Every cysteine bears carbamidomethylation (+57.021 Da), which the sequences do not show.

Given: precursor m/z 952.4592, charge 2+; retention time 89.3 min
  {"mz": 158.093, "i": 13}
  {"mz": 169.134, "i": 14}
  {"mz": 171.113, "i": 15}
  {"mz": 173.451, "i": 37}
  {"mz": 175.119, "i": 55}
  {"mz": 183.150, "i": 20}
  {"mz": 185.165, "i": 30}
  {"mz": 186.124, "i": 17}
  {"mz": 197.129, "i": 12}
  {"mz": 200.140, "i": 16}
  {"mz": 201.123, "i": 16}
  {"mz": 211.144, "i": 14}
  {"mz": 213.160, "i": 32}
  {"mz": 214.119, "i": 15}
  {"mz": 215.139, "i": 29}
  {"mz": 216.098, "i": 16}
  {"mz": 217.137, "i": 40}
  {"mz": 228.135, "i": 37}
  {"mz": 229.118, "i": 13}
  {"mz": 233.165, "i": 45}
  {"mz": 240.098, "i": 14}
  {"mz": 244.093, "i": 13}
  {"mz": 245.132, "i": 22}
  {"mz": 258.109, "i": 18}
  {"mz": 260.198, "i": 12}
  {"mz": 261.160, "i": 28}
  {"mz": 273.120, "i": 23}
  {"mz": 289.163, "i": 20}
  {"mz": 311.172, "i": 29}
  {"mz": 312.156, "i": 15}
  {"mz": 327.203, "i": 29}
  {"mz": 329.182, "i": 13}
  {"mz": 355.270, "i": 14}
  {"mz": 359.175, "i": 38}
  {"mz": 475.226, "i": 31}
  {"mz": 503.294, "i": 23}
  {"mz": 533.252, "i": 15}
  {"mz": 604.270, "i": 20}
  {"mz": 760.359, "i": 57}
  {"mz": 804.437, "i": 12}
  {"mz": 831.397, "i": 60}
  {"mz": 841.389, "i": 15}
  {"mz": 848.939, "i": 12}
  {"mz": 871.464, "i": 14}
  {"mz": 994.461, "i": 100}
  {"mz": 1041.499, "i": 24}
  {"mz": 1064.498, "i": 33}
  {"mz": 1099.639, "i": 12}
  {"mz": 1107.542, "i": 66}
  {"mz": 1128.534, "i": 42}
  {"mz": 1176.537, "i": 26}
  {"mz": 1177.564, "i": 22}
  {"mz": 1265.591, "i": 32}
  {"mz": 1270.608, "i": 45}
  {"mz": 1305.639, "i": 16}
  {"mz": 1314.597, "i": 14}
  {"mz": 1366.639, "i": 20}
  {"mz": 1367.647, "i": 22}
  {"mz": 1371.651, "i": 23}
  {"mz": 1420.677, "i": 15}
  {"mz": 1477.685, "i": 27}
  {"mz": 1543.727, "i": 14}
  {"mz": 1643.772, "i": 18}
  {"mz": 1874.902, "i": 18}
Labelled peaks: 175.119 [y(1)], 475.226 [y(4)], 604.270 [y(5)], 760.359 [y(7)], 831.397 [y(8)], 994.461 [y(9)], 1107.542 [y(10)], 1270.608 [y(11)], 1371.651 [y(12)], 1643.772 [y(15)], 261.160 [b(2)], 158.093 [y(1)-NH3], 273.120 [y(2)-NH3], 233.165 [a(2)], 228.135 [int(AGV)]
Peptide: FLTGNTYLYAGVEGQDR 0.70; else FLTGNTYLYAGVEGENR 0.20
The fragments do not clearly separate these candidates.

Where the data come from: The sample was taken from Fusobacterium nucleatum subsp. nucleatum ATCC 23726. Sample details: strain: ATCC 23726; material: cells; genome: NZ_CP028109.1. Enzymatic digestion was performed using trypsin. Instrument = Orbitrap Fusion; fragmentation = HCD.